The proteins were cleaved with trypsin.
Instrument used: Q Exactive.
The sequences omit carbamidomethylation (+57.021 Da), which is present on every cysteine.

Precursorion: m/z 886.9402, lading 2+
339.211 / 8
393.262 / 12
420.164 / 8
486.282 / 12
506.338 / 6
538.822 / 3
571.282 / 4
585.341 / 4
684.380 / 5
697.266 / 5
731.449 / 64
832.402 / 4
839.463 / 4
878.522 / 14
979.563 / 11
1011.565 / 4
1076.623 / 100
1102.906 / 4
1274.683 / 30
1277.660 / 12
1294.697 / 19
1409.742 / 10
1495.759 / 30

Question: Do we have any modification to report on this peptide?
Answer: Yes. Reportable: dioxidation on W5.

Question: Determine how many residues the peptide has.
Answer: It has 14 residues.

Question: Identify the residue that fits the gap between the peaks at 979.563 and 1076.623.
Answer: Delta = 97.060; match: proline (P) (residue mass 97.053).

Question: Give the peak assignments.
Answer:
- y4, 506.338
- y9^2, 538.822
- internal PQIFV, 585.341
- internal PTFPQI, 684.380
- b5, 697.266
- y6, 731.449
- y7, 878.522
- y8, 979.563
- y9, 1076.623
- y10-17, 1277.660
- y10, 1294.697
- y12, 1495.759

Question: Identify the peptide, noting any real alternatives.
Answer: NYSNW(+31.99)PTFPQIFVK - 90%

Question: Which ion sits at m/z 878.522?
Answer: That peak, m/z 878.522, is y7: the last 7 residues (FPQIFVK), charge 1+.

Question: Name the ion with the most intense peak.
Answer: That's y9 at m/z 1076.623, in other words the last 9 residues (PTFPQIFVK), charge 1+.